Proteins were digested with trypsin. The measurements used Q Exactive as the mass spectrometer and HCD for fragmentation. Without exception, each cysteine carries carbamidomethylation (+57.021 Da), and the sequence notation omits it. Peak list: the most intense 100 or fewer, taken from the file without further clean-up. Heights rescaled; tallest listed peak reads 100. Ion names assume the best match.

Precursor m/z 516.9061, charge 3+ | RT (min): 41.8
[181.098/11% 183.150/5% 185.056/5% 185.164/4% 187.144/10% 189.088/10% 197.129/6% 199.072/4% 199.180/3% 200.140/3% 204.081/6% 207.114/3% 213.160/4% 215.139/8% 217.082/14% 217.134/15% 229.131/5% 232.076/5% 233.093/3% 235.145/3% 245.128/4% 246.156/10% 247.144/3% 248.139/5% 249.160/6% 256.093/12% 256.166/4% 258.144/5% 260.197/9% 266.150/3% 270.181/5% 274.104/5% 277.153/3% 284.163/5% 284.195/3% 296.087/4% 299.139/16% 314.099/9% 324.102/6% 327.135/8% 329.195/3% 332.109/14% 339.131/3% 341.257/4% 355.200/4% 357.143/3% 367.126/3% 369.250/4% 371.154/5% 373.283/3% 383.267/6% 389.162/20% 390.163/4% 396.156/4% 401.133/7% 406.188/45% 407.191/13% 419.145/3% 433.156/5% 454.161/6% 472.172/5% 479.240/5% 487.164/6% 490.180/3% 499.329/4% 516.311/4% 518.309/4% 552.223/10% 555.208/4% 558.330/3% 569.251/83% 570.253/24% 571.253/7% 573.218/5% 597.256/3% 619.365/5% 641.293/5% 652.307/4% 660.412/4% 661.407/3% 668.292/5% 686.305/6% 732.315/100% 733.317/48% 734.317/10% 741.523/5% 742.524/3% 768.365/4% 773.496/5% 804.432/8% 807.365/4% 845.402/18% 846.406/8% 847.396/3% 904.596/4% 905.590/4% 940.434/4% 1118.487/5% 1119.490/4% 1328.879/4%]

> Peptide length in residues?
Peptide length = 13 residues.

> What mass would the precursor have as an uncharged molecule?
Evaluating 3 × (m/z − 1.00728) gives 1547.696 Da.

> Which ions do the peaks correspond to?
m/z 187.144: a2
m/z 189.088: internal-TS
m/z 197.129: b2-H2O
m/z 199.072: internal-SE-H2O
m/z 204.081: internal-CA-CO
m/z 215.139: b2
m/z 217.082: internal-SE
m/z 229.131: y2-NH3
m/z 232.076: internal-CA
m/z 246.156: y2
m/z 249.160: internal-IY-CO
m/z 256.093: internal-DSA-H2O
m/z 274.104: internal-DSA
m/z 277.153: internal-IY
m/z 284.163: b3-H2O
m/z 299.139: internal-YY-CO
m/z 314.099: internal-SED-H2O
m/z 324.102: internal-YC
m/z 327.135: internal-YY
m/z 332.109: internal-SED
m/z 389.162: y3-NH3
m/z 390.163: y3-NH3 M+1
m/z 406.188: y3
m/z 407.191: y3 M+1
m/z 419.145: internal-SEDS
m/z 433.156: internal-TSED
m/z 487.164: internal-YYC
m/z 552.223: y4-NH3
m/z 569.251: y4
m/z 570.253: y4 M+1
m/z 571.253: y4 M+2
m/z 686.305: b7-H2O
m/z 732.315: y5
m/z 733.317: y5 M+1
m/z 734.317: y5 M+2
m/z 845.402: y6
m/z 846.406: y6 M+1
m/z 1118.487: y9
m/z 1119.490: y9 M+1

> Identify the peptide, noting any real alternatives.
LTSEDSAIYYCAR (95%)

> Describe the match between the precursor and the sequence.
Using the theoretical m/z of 516.9048, one obtains an error of +2.5 ppm.

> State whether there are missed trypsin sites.
There are none.

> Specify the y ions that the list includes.
y2, y3, y4, y5, y6 and y9.

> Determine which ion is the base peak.
m/z 732.315 is labelled y5, which refers to the last 5 residues (YYCAR), charge 1+.